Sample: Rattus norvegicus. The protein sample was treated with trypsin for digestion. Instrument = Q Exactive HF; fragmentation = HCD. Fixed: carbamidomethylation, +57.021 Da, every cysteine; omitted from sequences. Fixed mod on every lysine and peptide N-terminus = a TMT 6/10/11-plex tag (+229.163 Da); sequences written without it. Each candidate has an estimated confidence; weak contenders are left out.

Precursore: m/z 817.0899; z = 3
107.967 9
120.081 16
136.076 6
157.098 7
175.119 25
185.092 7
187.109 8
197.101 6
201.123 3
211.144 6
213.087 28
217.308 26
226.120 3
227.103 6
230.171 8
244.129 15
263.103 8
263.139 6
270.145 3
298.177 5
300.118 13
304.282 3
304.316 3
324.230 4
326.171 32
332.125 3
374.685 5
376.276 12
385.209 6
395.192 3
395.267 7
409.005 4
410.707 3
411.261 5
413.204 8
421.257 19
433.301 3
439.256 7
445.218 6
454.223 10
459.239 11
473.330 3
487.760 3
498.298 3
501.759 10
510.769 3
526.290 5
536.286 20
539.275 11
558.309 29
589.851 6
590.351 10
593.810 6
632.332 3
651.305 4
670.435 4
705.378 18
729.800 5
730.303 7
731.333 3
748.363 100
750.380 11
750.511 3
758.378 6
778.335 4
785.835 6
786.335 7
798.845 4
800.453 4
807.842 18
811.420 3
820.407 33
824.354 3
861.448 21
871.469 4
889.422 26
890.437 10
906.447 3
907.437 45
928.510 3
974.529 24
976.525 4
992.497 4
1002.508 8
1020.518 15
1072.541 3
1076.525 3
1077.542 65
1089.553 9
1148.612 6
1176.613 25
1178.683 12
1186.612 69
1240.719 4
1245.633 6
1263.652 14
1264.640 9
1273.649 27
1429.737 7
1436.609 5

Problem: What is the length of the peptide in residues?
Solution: The peptide has 20 residues.

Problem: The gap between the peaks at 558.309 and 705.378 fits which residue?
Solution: Subtraction gives 147.069, which matches the residue mass of phenylalanine (F) (147.068).

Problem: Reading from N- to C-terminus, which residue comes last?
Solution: Arginine, R.

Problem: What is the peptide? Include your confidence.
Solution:
  NDVFDSLGVSPDLLPDDFVR, 0.99

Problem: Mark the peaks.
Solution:
175.119	y1+
421.257	y3+
536.286	y4+
651.305	y5+
748.363	y6+
374.685	y6++
861.448	y7+
974.529	y8+
1089.553	y9+
1186.612	y10+
593.810	y10++
1273.649	y11+
1429.737	y13+
459.239	b2+
558.309	b3+
705.378	b4+
820.407	b5+
907.437	b6+
1020.518	b7+
1077.542	b8+
1176.613	b9+
1263.652	b10+
731.333	y6-NH3+
1072.541	y9-NH3+
889.422	b6-H2O+
1002.508	b7-H2O+
1245.633	b10-H2O+
1148.612	a9+
811.420	precursor-NH3+++
157.098	internal GV
185.092	internal SP
187.109	internal VS
201.123	internal SL
211.144	internal LP
213.087	internal PD
226.120	internal GVS-H2O
244.129	internal GVS
263.103	internal FD
300.118	internal SPD
324.230	internal LLP
326.171	internal PDL
413.204	internal SPDL
439.256	internal PDLL
120.081	imm(F)
230.171	intact tag